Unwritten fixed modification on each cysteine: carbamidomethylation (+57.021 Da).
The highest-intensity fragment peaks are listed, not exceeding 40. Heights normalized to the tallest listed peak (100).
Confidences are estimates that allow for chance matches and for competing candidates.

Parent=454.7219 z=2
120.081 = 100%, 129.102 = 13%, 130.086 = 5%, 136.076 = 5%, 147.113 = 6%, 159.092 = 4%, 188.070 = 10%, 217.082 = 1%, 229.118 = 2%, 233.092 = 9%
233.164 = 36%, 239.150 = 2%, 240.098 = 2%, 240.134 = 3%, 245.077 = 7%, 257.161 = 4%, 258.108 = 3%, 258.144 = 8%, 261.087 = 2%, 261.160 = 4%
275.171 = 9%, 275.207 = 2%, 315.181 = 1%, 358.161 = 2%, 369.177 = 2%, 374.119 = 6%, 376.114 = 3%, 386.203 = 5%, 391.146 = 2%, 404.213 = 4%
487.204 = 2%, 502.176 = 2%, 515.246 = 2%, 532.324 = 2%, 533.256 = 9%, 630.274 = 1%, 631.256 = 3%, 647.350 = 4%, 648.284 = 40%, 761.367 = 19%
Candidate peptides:
* FLDEEQK 99%
Modifications: none
Chemical formula: C40H61N9O15
Theoretical neutral mass: 907.4287 Da
Precursor mass error: +0.6 ppm
Matched intensity: 85%
Backbone bonds with an ion: 6 of 6
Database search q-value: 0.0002
From protein: Biorientation of chromosomes in cell division protein 1-like 1 isoform X1 (LOC113494958, A0A7E5VM79)
Residues: 731-737
Assigned peaks: 120.081 -> imm(F) | 129.102 -> y1-H2O | 130.086 -> y1-NH3 | 147.113 -> y1 | 217.082 -> int DE-CO | 229.118 -> int LD | 233.164 -> a2 | 240.098 -> int EQ-H2O | 245.077 -> int DE | 257.161 -> y2-H2O | 258.108 -> int EQ | 258.144 -> y2-NH3 | 261.160 -> b2 | 275.171 -> y2 | 358.161 -> int LDE | 374.119 -> int DEE | 386.203 -> y3-H2O | 404.213 -> y3 | 487.204 -> int LDEE | 502.176 -> int DEEQ | 515.246 -> y4-H2O | 533.256 -> y4 | 630.274 -> y5-H2O | 631.256 -> y5-NH3 | 648.284 -> y5 | 761.367 -> y6

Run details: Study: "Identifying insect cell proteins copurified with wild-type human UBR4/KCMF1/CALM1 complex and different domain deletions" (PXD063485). Organism(s): Trichoplusia ni. Recorded for this sample: strain: High Five cells; material: purified recombinant human UBR4/KCMF1/CALM1 complex with copurified insect proteins; extract: HisTrap affinity and size-exclusion purification. Proteins were subjected to digestion with trypsin. Tandem mass spectra were obtained on Orbitrap Exploris 480 by means of HCD fragmentation.